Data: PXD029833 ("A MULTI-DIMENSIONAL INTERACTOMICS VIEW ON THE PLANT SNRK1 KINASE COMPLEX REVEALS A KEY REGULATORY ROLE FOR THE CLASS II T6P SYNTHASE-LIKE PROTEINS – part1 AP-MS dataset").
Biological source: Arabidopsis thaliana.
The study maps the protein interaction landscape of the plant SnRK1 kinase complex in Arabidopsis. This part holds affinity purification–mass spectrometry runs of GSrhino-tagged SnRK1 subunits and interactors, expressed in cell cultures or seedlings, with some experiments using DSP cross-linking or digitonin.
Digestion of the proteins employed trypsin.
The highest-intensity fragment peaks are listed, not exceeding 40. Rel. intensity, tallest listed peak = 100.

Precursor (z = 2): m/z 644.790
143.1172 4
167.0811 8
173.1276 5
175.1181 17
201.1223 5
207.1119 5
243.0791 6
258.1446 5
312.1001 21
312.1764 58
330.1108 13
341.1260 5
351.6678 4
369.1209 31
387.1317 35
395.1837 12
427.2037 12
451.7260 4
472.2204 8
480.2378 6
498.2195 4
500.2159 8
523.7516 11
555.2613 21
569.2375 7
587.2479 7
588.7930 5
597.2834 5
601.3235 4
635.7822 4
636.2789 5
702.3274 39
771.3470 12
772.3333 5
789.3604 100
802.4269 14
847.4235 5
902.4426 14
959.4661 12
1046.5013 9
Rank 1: (-17.03)-QMSGLSFQDHR
ID confidence: firm, 99%
Backbone bonds with an ion: 9 of 10
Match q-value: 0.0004
From protein: Vacuolar-sorting protein BRO1 (BRO1, F4HXZ1)
Residues the ladder does not order: Q1-M2
Fragment annotation:
* 789.3604 = y6
* 312.1764 = y2
* 702.3274 = y5
* 387.1317 = b4
* 369.1209 = b4-H2O
* 312.1001 = b3-H2O
* 555.2613 = y4
* 175.1181 = y1
* 902.4426 = y7
* 330.1108 = b3
* 959.4661 = y8
* 395.1837 = y6^2+
* 771.3470 = y6-H2O
* 427.2037 = y3
* 523.7516 = y9^2+
* 1046.5013 = y9
* 472.2204 = a5
* 500.2159 = b5
* 569.2375 = b6-H2O
* 587.2479 = b6
* 243.0791 = b2
* 480.2378 = y8^2+
* 636.2789 = p-NH3^2+
* 173.1276 = int LS-CO
* 201.1223 = int LS
* 258.1446 = int SGL
* 772.3333 = y6-NH3
* 351.6678 = y5^2+
* 451.7260 = y7^2+
* 635.7822 = p-H2O^2+